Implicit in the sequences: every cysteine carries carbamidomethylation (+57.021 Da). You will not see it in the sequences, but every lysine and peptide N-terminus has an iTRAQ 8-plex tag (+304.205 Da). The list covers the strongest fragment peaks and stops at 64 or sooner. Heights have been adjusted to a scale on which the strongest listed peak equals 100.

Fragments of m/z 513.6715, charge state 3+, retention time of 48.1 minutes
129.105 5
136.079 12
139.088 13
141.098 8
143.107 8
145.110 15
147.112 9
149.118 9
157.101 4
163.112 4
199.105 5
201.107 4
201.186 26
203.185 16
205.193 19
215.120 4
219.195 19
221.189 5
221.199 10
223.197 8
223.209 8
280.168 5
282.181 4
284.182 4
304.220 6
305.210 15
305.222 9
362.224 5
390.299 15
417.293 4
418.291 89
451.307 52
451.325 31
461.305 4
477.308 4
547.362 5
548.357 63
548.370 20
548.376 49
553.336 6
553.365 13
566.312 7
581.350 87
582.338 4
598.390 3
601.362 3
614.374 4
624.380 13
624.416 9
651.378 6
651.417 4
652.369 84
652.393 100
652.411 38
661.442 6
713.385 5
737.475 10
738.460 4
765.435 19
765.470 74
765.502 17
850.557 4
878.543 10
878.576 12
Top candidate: LYALILPK
Confidence: firm, 99%
Elemental formula: C61[13C]14H127N15[15N]2O16
Calculated mass: 1538.0057 Da
Precursor mass error: -8.5 ppm
Cleavages seen: 7 of 7
Protein match: Butyrophilin-like protein 1 (BTN1A1, A0ABI7VQ03)
Location: 435-442
Taxon: Felis catus
Precursor neutral mass: 1537.993 Da
Fragment assignments: 652.393 is b3 | 418.291 is b1 | 581.350 is b2 | 765.470 is b4 | 451.325 is y1 | 548.370 is y2 | 305.210 is intact tag | 390.299 is a1 | 553.365 is a2 | 878.576 is b5 | 737.475 is a4 | 661.442 is y3 | 850.557 is a5

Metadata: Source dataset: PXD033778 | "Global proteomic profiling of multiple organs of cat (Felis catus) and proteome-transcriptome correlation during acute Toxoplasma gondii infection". The sample was taken from Felis catus. Conditions of this sample: time: 7 days post-infection. Digestion of the proteins employed trypsin. MS/MS acquired on TripleTOF 5600.